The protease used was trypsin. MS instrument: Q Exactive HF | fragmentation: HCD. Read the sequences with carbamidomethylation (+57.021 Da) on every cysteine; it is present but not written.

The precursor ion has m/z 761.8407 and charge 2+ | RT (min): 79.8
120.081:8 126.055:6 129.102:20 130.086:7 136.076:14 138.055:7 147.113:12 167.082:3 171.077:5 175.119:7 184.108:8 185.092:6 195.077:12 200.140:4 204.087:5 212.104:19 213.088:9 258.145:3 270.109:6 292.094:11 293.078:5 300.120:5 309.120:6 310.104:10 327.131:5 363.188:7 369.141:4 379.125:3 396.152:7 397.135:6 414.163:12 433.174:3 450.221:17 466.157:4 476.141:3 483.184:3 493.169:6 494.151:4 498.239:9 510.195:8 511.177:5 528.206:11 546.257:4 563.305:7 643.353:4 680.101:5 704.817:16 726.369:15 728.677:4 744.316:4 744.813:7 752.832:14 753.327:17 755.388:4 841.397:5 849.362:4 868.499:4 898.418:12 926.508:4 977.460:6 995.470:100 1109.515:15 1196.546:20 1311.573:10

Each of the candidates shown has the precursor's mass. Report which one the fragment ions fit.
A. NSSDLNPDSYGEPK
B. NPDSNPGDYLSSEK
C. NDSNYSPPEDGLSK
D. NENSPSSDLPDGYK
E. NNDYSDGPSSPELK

NPDSNPGDYLSSEK, labeled B. Counting the matched b and y ions gives 2 for A, 17 for B, 2 for C, 2 for D and 2 for E.

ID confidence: secure, 99%
Fragment annotation:
m/z 129.10: y1-H2O+
m/z 130.09: y1-NH3+
m/z 136.08: imm(Y)
m/z 147.11: y1+
m/z 184.11: a2+
m/z 185.09: int(PD-CO)
m/z 195.08: b2-NH3+
m/z 212.10: b2+
m/z 213.09: int(PD)
m/z 258.15: y2-H2O+
m/z 270.11: int(PGD)
m/z 300.12: int(PDS)
m/z 309.12: b3-H2O+
m/z 310.10: b3-NH3+
m/z 327.13: b3+
m/z 363.19: y3+
m/z 396.15: b4-H2O+
m/z 397.14: b4-NH3+
m/z 414.16: b4+
m/z 433.17: int(PGDY)
m/z 450.22: y4+
m/z 498.24: y9++
m/z 510.20: b5-H2O+
m/z 511.18: b5-NH3+
m/z 528.21: b5+
m/z 546.26: y10-H2O++
m/z 563.31: y5+
m/z 704.82: y13++
m/z 726.37: y6+
m/z 752.83: precursor-H2O++
m/z 753.33: precursor-NH3++
m/z 841.40: y7+
m/z 898.42: y8+
m/z 977.46: y9-H2O+
m/z 995.47: y9+
m/z 1109.52: y10+
m/z 1196.55: y11+
m/z 1311.57: y12+